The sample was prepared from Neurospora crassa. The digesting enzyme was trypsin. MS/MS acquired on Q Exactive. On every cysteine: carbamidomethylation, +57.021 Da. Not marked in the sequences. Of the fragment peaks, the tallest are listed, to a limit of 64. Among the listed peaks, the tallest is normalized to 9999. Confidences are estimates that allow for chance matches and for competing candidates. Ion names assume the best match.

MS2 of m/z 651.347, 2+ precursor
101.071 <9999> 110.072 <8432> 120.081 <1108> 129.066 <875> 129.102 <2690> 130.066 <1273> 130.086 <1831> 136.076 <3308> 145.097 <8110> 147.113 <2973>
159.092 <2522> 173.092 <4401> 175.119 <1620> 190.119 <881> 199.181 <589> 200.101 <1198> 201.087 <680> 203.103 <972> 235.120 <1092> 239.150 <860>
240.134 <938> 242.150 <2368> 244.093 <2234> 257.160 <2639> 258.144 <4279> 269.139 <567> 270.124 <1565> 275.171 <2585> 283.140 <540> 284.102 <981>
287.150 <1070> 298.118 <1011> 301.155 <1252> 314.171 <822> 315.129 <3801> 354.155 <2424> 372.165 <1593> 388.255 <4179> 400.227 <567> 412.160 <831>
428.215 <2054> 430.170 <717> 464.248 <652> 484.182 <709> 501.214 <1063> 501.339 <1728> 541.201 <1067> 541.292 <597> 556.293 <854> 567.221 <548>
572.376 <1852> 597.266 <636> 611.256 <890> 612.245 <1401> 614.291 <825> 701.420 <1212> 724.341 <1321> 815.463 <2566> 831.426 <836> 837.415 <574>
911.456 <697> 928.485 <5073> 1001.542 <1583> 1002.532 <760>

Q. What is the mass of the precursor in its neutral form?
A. 1300.679 Da, the result of (m/z minus 1.00728) times 2.

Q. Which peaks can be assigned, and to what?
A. 101.071 (imm Q), 129.102 (y1-H2O), 130.086 (y1-NH3), 145.097 (a2), 147.113 (y1), 159.092 (imm W), 173.092 (b2), 257.160 (y2-H2O), 258.144 (y2-NH3), 275.171 (y2), 283.140 (b3-H2O), 314.171 (internal EAI), 315.129 (internal NEA), 388.255 (y3), 412.160 (internal WNE-H2O), 428.215 (internal NEAI), 430.170 (internal WNE), 501.339 (y4), 556.293 (y9-H2O²⁺), 572.376 (y5), 701.420 (y6), 815.463 (y7), 1001.542 (y8)

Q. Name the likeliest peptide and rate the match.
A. TAQWNEAIIQK
Chance of being right: 99%